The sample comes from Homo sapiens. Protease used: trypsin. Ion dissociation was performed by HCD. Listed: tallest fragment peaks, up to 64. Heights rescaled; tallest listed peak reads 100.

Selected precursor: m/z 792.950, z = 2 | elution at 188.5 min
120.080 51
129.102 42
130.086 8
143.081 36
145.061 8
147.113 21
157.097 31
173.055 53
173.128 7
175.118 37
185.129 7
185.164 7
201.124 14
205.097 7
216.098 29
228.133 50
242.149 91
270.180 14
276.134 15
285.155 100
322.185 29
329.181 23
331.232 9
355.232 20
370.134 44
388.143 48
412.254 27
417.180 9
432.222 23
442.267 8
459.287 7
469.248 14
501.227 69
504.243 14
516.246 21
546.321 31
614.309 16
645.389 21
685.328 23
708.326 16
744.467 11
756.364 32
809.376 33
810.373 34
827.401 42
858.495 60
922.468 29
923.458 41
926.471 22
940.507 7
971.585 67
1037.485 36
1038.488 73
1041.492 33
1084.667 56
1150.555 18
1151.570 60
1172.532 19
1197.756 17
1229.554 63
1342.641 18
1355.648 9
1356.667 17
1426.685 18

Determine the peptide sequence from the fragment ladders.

Neutral precursor mass: 1583.885 Da, from m/z 792.950 at charge 2+.

The y ions, taken from the C-terminus, build up from water plus a proton (19.018):
y1 147.113: +128.095 = K
y3 331.232: +184.119 = a mass that would fit A + L/I
y4 459.287: +128.055 = Q
y5 546.321: +87.034 = S
y6 645.389: +99.068 = V
y7 744.467: +99.078 = V
y8 858.495: +114.028 = N
y9 971.585: +113.090 = L/I
y10 1084.667: +113.082 = L/I
y11 1197.756: +113.089 = L/I
Whole peptide (MH+) minus the last y ion: 387.14 = residues not identified by this step

b series, reading in from the N-terminus, initial value a proton (1.007):
b(n) 173.055: +172.048 = a mass that would fit D + G
b(n) 388.143: +215.088 = a mass that would fit N + T, or Q + S
b(n) 501.227: +113.084 = L/I
b(n) 614.309: +113.082 = L/I
b(n) 940.507: +326.198 = residues not identified by this step

Partial sequence: [172.048 Da][215.088 Da]LLLNVVSQ[184.119 Da]K. Mass does not tell L from I, so L stands for either.

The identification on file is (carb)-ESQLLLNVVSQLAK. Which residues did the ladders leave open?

172.048: (carb)-E, 172.048 by calculation
215.088: SQ, 215.091 by calculation
184.119: LA, 184.121 by calculation
Total: 1583.888 Da calculated, 1583.885 Da from the precursor.

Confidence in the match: 99%
Explained peaks: 147.113 (y1+), 331.232 (y3+), 459.287 (y4+), 546.321 (y5+), 645.389 (y6+), 744.467 (y7+), 858.495 (y8+), 971.585 (y9+), 1084.667 (y10+), 1197.756 (y11+), 173.055 (b1+), 388.143 (b3+), 501.227 (b4+), 614.309 (b5+), 940.507 (b8+), 129.102 (y1-H2O+), 130.086 (y1-NH3+), 201.124 (y2-NH3+), 442.267 (y4-NH3+), 370.134 (b3-H2O+), 145.061 (a1+), 329.181 (SQL internal), 355.232 (QLL internal)